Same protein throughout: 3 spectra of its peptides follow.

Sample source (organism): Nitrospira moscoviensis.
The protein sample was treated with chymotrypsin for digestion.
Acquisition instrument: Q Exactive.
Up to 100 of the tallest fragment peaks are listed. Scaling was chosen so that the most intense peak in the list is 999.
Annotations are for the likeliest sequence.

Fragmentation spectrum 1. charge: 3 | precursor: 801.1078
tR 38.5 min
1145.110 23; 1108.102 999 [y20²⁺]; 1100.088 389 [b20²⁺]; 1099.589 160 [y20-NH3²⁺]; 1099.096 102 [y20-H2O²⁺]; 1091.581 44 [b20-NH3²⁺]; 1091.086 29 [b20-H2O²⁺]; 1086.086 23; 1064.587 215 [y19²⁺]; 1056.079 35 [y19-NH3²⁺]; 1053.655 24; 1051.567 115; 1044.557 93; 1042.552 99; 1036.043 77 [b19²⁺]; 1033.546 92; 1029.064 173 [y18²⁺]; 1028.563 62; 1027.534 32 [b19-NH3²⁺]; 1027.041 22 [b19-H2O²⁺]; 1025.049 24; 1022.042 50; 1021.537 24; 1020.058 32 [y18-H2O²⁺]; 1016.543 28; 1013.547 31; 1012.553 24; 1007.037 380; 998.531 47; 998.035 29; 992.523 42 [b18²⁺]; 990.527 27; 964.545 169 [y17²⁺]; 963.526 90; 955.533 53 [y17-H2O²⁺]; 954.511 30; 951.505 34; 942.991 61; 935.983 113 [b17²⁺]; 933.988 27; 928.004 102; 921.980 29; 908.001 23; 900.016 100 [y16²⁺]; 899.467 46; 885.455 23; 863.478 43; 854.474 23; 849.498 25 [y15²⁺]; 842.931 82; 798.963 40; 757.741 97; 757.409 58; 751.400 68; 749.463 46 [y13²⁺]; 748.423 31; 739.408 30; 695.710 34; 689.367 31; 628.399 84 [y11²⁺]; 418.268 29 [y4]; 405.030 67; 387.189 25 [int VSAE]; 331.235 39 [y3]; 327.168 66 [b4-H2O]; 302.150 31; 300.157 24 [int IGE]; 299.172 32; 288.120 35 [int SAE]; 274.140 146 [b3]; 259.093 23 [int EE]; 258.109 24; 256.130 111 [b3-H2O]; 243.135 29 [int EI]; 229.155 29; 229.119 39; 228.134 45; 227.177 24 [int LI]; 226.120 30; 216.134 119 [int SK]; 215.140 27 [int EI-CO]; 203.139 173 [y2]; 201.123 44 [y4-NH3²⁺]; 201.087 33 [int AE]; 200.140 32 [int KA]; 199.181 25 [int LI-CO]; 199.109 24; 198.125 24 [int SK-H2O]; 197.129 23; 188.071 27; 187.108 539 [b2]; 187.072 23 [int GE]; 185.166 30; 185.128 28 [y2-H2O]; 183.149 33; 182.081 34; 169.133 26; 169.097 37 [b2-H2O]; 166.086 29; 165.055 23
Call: SVSAEETAEIERRLIGEISKAL
Reliability: 99%
Could also be: none found

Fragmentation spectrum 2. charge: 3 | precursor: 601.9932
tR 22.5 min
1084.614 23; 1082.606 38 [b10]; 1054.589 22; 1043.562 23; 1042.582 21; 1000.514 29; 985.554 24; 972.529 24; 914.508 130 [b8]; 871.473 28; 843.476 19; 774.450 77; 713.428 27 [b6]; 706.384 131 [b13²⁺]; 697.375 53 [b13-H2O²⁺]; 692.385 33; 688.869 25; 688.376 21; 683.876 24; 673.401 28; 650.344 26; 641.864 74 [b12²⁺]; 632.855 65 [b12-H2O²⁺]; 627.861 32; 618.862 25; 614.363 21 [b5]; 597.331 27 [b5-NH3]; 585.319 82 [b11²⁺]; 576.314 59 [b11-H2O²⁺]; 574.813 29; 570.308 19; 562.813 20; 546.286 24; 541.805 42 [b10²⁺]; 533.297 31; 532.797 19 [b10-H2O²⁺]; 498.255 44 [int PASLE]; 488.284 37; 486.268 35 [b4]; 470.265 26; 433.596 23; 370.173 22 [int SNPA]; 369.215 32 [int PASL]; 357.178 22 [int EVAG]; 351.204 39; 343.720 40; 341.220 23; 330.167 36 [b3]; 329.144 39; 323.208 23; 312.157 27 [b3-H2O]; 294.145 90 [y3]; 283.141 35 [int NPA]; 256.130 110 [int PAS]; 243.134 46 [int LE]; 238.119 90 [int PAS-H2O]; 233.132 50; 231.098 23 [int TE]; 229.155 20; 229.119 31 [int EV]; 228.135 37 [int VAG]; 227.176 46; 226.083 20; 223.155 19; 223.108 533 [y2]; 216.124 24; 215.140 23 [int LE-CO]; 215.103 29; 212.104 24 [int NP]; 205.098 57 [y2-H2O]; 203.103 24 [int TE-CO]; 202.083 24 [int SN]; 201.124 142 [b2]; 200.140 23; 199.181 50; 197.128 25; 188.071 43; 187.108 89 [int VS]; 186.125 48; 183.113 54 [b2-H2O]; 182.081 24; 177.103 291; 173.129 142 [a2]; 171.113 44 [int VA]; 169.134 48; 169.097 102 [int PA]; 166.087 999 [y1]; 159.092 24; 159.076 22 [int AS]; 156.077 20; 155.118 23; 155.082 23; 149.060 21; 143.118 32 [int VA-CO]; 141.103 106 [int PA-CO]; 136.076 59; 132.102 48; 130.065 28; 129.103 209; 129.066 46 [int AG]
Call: VTERKVSNPASLEVAGF
Reliability: 99%
Could also be: none found

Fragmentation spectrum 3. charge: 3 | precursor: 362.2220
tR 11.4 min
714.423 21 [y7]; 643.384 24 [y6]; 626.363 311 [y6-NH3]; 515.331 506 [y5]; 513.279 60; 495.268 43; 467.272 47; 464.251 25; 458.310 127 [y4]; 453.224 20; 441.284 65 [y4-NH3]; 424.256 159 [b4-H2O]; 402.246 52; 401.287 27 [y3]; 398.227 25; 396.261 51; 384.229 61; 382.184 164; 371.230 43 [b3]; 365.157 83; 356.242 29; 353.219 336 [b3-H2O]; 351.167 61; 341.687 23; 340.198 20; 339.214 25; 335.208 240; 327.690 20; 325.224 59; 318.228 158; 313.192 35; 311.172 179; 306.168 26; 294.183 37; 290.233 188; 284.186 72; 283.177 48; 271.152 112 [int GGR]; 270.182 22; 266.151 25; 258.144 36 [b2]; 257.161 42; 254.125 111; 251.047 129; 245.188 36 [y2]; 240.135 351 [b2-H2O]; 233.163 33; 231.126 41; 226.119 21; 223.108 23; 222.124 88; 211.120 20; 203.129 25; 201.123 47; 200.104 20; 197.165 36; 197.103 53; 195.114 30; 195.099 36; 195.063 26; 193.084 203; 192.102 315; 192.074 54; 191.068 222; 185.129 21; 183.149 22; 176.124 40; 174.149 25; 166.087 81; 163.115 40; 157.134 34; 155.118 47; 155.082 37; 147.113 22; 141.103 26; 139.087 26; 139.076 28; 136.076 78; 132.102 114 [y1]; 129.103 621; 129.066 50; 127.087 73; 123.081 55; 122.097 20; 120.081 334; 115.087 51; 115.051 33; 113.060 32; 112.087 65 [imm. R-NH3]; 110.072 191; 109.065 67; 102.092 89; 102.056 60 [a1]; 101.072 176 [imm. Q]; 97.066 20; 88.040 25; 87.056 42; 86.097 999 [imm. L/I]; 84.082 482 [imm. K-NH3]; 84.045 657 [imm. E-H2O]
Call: EKIAQGGRIL
Reliability: 99%
Could also be: none found

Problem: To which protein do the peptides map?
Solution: Lipoprotein (NITMOv2_3711, A0A0K2GGL1).

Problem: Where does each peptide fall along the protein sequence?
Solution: VTERKVSNPASLEVAGF (174-190), EKIAQGGRIL (215-224), SVSAEETAEIERRLIGEISKAL (225-246).

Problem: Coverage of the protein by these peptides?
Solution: In residues: 49 of 252, or 19%.